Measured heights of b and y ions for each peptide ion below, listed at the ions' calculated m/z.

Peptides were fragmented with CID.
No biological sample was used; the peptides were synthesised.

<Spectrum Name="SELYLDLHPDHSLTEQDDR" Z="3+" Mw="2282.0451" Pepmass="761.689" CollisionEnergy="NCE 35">
<mzs>217.082 267.119 290.146 330.166 382.164 405.173 438.707 482.223 486.245 493.229 533.231 550.752 592.285 606.313 608.265 656.792 660.815 662.274 704.331 721.340 725.321 781.863 811.396 834.424 839.377 875.918 876.406 895.919 939.947 963.438 971.483 977.451 997.461 1033.993 1068.536 1100.497 1183.563 1215.524 1312.576 1320.622 1449.635 1520.738 1562.719</mzs>
<intensities>4.50 0.37 19.76 14.21 0.17 1.62 0.59 0.36 0.56 7.54 5.81 3.59 0.98 5.72 2.13 39.92 5.92 8.13 12.23 7.07 23.84 27.47 5.36 5.08 53.08 2.26 10.20 79.88 1.63 7.79 15.78 100.00 48.88 79.74 0.82 4.06 2.26 0.98 7.53 0.93 0.30 0.62 0.18</intensities>
<label>"b2" "y4^2+" "y2" "b3" "y6^2+" "y3" "y7^2+" "y8^2+" "b8^2+" "b4" "y4" "y9^2+" "b10^2+" "b5" "y10^2+" "y11^2+" "b11^2+" "y5" "b12^2+" "b6" "y12^2+" "y13^2+" "b14^2+" "b7" "y14^2+" "b15^2+" "y7" "y15^2+" "b16^2+" "y8" "b8" "y16^2+" "b17^2+" "y17^2+" "b9" "y9" "b10" "y10" "y11" "b11" "y12" "b13" "y13"</label>
</Spectrum>

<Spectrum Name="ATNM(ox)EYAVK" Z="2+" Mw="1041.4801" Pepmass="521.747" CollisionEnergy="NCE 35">
<mzs>147.113 173.092 246.181 287.135 305.166 317.218 378.683 434.170 435.705 480.282 486.229 563.213 609.324 726.276 756.360 797.313 870.403 896.382 971.450</mzs>
<intensities>0.92 6.80 8.42 1.87 0.10 11.75 1.29 4.61 100.00 13.98 30.13 3.85 12.10 6.22 11.12 6.00 49.85 23.99 0.53</intensities>
<label>"y1" "b2" "y2" "b3" "y5^2+" "y3" "y6^2+" "b4" "y7^2+" "y4" "y8^2+" "b5" "y5" "b6" "y6" "b7" "y7" "b8" "y8"</label>
</Spectrum>

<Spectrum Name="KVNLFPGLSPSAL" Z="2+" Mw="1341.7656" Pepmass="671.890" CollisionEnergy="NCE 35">
<mzs>203.139 228.171 290.171 342.214 350.213 387.224 435.266 455.298 474.256 527.308 570.824 587.340 602.366 606.343 644.361 699.419 741.414 756.440 869.524 888.483 956.556 1001.567 1053.609 1115.609 1140.641 1211.678 1214.678</mzs>
<intensities>1.04 4.40 0.56 6.02 0.51 16.72 1.11 12.27 17.35 14.18 10.91 8.51 48.75 100.00 53.37 2.98 53.61 2.83 21.61 11.66 29.79 4.94 0.66 13.31 2.09 3.99 3.12</intensities>
<label>"y2" "b2" "y3" "b3" "b6^2+" "y4" "b8^2+" "b4" "y5" "b10^2+" "b11^2+" "y6" "b5" "b12^2+" "y7" "b6" "y8" "b7" "b8" "y9" "b9" "y10" "b10" "y11" "b11" "b12" "y12"</label>
</Spectrum>

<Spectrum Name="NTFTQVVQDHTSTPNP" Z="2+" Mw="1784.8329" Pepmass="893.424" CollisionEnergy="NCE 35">
<mzs>327.166 363.166 428.214 464.214 498.723 515.246 548.257 592.273 597.791 616.294 636.304 679.820 691.341 712.344 730.344 753.353 778.871 785.878 790.409 835.892 836.402 868.380 918.468 996.438 1033.495 1095.506 1170.554 1194.575 1271.601 1322.634 1358.634 1423.681 1459.681 1556.734 1570.750 1670.777 1671.797</mzs>
<intensities>24.67 1.31 7.98 2.02 0.21 0.37 0.07 2.18 0.03 1.24 0.31 0.42 9.99 4.06 4.68 7.73 2.83 5.54 8.84 66.16 23.19 11.11 3.33 16.89 3.76 23.30 3.88 9.83 7.53 3.96 22.67 7.86 100.00 0.24 0.64 1.17 0.25</intensities>
<label>"y3" "b3" "y4" "b4" "y9^2+" "y5" "y10^2+" "b5" "y11^2+" "y6" "b11^2+" "b12^2+" "b6" "y13^2+" "b13^2+" "y7" "b14^2+" "y14^2+" "b7" "b15^2+" "y15^2+" "y8" "b8" "y9" "b9" "y10" "b10" "y11" "b11" "y12" "b12" "y13" "b13" "b14" "y14" "b15" "y15"</label>
</Spectrum>

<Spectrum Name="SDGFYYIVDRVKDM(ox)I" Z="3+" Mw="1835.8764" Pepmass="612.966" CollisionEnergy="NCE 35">
<mzs>203.066 260.088 279.137 311.167 389.218 394.164 407.156 446.731 496.266 522.259 552.808 570.219 621.328 634.339 715.871 722.367 733.283 777.429 789.405 817.916 846.367 853.398 875.429 892.456 945.435 991.524 1060.462 1267.672</mzs>
<intensities>4.36 2.88 0.70 0.97 6.23 0.50 3.79 2.07 5.53 1.57 9.54 2.81 1.07 37.33 96.48 0.26 0.66 0.76 11.66 100.00 0.63 2.63 5.04 0.23 0.45 0.13 0.07 0.03</intensities>
<label>"b2" "b3" "y2" "y5^2+" "y6^2+" "y3" "b4" "y7^2+" "y8^2+" "y4" "y9^2+" "b5" "y5" "y10^2+" "y11^2+" "b12^2+" "b6" "y6" "y12^2+" "y13^2+" "b7" "b14^2+" "y14^2+" "y7" "b8" "y8" "b9" "y10"</label>
</Spectrum>

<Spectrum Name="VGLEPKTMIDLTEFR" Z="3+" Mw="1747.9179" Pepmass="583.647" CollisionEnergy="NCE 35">
<mzs>175.119 226.119 270.181 276.642 322.187 333.184 363.213 390.698 399.224 428.733 447.240 451.230 485.276 496.277 542.789 552.278 563.284 599.331 624.372 627.332 649.855 665.362 675.858 714.376 725.419 740.379 780.389 787.910 796.921 825.432 856.460 893.473 969.544 1024.513 1084.571 1125.561 1197.655 1298.702</mzs>
<intensities>0.83 1.57 6.93 5.03 17.02 7.62 0.20 7.10 40.33 2.55 7.51 35.40 14.53 2.60 66.16 87.70 3.43 36.33 2.45 3.43 27.32 23.75 100.00 11.75 1.87 29.32 45.04 9.84 22.07 40.06 22.20 4.43 13.84 0.45 19.07 0.97 2.10 0.14</intensities>
<label>"y1" "y3^2+" "b3" "y4^2+" "y2" "y5^2+" "b7^2+" "y6^2+" "b4" "b8^2+" "y7^2+" "y3" "b9^2+" "b5" "b10^2+" "y4" "y9^2+" "b11^2+" "b6" "y10^2+" "b12^2+" "y5" "y11^2+" "b13^2+" "b7" "y12^2+" "y6" "b14^2+" "y13^2+" "y14^2+" "b8" "y7" "b9" "y8" "b10" "y9" "b11" "b12"</label>
</Spectrum>

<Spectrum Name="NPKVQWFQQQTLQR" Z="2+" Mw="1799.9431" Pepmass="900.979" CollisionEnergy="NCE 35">
<mzs>303.178 340.198 416.262 439.266 451.246 517.309 567.325 617.820 642.828 645.368 681.849 731.383 749.894 753.404 773.426 795.431 813.923 1028.531 1048.553 1156.590 1234.633 1284.648 1362.691 1385.696 1461.760 1498.780 1589.855 1626.839</mzs>
<intensities>1.67 7.79 6.79 8.10 2.79 6.35 7.51 2.99 5.20 13.65 5.80 0.47 2.00 13.13 23.96 100.00 3.91 7.29 19.02 8.39 31.54 2.74 36.11 3.24 16.39 5.66 2.44 6.63</intensities>
<label>"y2" "b3" "y3" "b4" "y7^2+" "y4" "b5" "y9^2+" "b10^2+" "y5" "y10^2+" "y11^2+" "b12^2+" "b6" "y6" "y12^2+" "b13^2+" "b8" "y8" "b9" "y9" "b10" "y10" "b11" "y11" "b12" "y12" "b13"</label>
</Spectrum>